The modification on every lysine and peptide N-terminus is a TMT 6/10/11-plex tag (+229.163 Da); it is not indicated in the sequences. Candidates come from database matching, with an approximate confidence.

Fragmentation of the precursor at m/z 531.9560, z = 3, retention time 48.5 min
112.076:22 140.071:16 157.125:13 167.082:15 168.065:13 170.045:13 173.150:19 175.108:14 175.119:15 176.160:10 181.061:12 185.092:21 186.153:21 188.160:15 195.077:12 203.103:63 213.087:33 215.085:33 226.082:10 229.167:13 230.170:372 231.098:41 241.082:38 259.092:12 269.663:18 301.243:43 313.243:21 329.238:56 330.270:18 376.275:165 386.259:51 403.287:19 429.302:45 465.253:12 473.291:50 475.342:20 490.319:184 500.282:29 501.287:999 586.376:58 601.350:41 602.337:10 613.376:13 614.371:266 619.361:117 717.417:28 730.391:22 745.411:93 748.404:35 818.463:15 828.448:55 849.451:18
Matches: {"VGDIMTEENK": 0.99}
Modifications: only the fixed ones; Calculated monoisotopic mass: 1592.8486 Da; Explained intensity: 85%; From protein: CBS domain-containing protein cbsx3 (KIW84_021576, A0A9D5B9J6); Position in protein: 131-140; Organism: Pisum sativum; Order not fixed by the main ion series: none
Marked peaks:
mz,ion
203.103,TE-CO internal
213.087,TE-H2O internal
230.170,cleaved tag
231.098,TE internal
241.082,EE-H2O internal
259.092,EE internal
301.243,a1
329.238,b1
376.275,y1
386.259,b2
473.291,a3
490.319,y2
501.287,b3
586.376,a4
601.350,y3-H2O
602.337,y3-NH3
614.371,b4
619.361,y3
717.417,a5
730.391,y4-H2O
745.411,b5
748.404,y4
828.448,b6-H2O
849.451,y5

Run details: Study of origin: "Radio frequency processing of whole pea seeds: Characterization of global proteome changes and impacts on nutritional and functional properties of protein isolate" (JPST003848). Source organism: Lathyrus oleraceus subsp. oleraceus. Sample details: material: seed protein isolate. enzyme=trypsin. Data were collected with HCD fragmentation on Q Exactive.